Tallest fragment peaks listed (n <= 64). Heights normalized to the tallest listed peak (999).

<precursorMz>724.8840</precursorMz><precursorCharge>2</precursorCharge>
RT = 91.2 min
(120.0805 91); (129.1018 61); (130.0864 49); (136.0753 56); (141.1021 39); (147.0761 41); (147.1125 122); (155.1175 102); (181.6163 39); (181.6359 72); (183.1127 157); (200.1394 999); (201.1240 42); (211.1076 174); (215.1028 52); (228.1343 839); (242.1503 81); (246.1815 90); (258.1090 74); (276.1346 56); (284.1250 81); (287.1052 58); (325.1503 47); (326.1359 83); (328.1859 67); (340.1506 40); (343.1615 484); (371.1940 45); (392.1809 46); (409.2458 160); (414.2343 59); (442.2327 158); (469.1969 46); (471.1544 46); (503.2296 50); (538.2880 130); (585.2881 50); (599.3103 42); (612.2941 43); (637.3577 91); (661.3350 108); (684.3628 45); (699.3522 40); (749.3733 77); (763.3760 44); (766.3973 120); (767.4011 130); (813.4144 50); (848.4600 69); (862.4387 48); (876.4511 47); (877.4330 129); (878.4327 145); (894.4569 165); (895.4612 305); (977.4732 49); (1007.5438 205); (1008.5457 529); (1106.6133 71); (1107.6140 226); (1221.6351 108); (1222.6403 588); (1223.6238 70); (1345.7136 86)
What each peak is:
mz,ion
147.1125,y1 +K
246.1815,y2 +V
409.2458,y3 +Y
538.2880,y4 +E
637.3577,y5 +V
766.3973,y6 +E
894.4569,y7 +Q
1007.5438,y8 +I
1106.6133,y9 +V
1221.6351,y10 +D
228.1343,b2 +NL
343.1615,b3 +D
442.2327,b4 +V
129.1018,y1-H2O
130.0864,y1-NH3
749.3733,y6-NH3
876.4511,y7-H2O
877.4330,y7-NH3
211.1076,b2-NH3
325.1503,b3-H2O
326.1359,b3-NH3
200.1394,a2
414.2343,a4
215.1028,internal DV
242.1503,internal IQ
258.1090,internal QE
328.1859,internal LDV
371.1940,internal IQE
392.1809,internal VEY
136.0753,imm(Y)
878.4327,y7-NH3+i
Peptide matches:
* NLDVIQEVEYVK, probability 99%
Precursor mass error: -1.7 ppm
Intensity explained: 59%
Backbone bonds with an ion: 10 of 11
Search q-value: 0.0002
Neutral mass: 1447.753 Da
Peptide ends: one end was not made by the enzyme
Stretches of unproven order: N1-L2

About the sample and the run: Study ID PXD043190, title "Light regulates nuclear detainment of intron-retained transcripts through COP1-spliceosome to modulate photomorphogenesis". The origin of the sample is Arabidopsis thaliana. Recorded for this sample: genotype: DCS2 overexpression (YFP tag); treatment: immunoprecipitation bait DCS2 (YFP tag). The proteins underwent trypsin digestion. Measured on Orbitrap Fusion (HCD).